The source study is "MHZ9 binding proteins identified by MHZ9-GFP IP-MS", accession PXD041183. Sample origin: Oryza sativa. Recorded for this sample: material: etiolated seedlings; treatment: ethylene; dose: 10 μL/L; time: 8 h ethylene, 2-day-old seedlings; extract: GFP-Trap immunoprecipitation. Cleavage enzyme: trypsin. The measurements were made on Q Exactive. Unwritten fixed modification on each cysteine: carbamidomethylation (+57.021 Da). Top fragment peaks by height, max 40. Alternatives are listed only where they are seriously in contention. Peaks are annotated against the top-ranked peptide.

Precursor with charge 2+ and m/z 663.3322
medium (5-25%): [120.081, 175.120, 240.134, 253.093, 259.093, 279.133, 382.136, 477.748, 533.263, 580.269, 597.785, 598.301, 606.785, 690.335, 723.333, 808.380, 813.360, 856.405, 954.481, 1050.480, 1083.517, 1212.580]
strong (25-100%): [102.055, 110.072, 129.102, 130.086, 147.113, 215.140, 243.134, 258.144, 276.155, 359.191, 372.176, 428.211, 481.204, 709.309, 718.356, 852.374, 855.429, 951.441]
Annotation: 147.113 y1+ +K; 276.155 y2+ +E; 718.356 y6+; 855.429 y7+ +H; 428.211 y7++; 954.481 y8+ +V; 477.748 y8++; 1083.517 y9+ +E; 1212.580 y10+ +E; 606.785 y10++; 243.134 b2+ +LE; 372.176 b3+ +E; 723.333 b6+ +VHD; 852.374 b7+ +E; 951.441 b8+ +V; 129.102 y1-H2O+; 130.086 y1-NH3+; 258.144 y2-H2O+; 533.263 y9-H2O++; 597.785 y10-H2O++; 215.140 a2+; 253.093 internal-HD; 259.093 internal-EE; 382.136 internal-HDE; 481.204 internal-EVHD; 102.055 imm. E; 110.072 imm. H
Peptide call: LEEVHDEVVEK (secure)
Modified residues: none; Calculated monoisotopic mass: 1324.6511 Da; Error: -0.9 ppm; Matched intensity: 82%; Backbone bonds with an ion: 10 of 10; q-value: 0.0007; Neutral mass: 1324.650 Da